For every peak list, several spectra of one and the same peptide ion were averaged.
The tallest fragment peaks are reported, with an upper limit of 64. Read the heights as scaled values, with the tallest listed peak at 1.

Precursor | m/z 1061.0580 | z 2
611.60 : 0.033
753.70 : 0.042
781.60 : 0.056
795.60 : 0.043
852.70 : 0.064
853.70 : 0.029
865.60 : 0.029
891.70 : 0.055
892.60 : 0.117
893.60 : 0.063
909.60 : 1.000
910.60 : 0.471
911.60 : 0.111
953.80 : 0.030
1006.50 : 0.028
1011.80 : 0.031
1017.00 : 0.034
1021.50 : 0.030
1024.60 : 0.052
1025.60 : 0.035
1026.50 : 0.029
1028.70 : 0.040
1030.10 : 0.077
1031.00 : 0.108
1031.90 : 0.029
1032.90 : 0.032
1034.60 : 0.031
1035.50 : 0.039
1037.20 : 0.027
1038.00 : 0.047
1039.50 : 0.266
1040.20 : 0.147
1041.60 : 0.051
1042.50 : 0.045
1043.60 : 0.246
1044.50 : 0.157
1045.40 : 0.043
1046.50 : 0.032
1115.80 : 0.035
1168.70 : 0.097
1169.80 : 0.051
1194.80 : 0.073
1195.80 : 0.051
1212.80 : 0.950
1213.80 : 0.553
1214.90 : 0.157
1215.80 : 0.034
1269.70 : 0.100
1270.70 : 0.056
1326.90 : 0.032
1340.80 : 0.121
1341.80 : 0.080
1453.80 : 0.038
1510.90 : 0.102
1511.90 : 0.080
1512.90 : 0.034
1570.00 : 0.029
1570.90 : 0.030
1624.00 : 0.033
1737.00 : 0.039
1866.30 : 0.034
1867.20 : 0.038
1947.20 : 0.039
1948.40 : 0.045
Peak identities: [(909.60, "y7"), (1212.80, "b12"), (1213.80, "b12 isotope"), (910.60, "y7 isotope"), (1340.80, "y12"), (892.60, "y7-NH3"), (1510.90, "y14"), (1269.70, "y11"), (1168.70, "y10"), (1341.80, "y12 isotope"), (1511.90, "y14 isotope"), (1194.80, "b12-H2O"), (852.70, "b8"), (893.60, "y7-NH3 isotope"), (781.60, "b7"), (1270.70, "y11 isotope"), (1024.60, "y8"), (1169.80, "y10 isotope"), (795.60, "y6"), (753.70, "a7"), (1737.00, "y16"), (1947.20, "b18"), (1453.80, "y13"), (1025.60, "y8 isotope"), (611.60, "b5"), (1624.00, "y15"), (1326.90, "b13"), (1011.80, "y18^2"), (953.80, "b9"), (1570.90, "b15 isotope"), (853.70, "b8 isotope"), (1570.00, "b15")]
Peptide call: VRELLGLATGSDNGWYTLR, confident, 99%
Modified residues: none
Elemental formula: C94H149N27O29
Calculated mass: 2120.1015 Da
Intensity explained: 68%
Backbone bonds with an ion: 13 of 18
Stretches of unproven order: R2-E3, G10-S11, G14-W15, Y16-L18

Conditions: Organism: Escherichia coli. Spectra were acquired by CID fragmentation. Expect fragment mass errors of up to 0.5 m/z.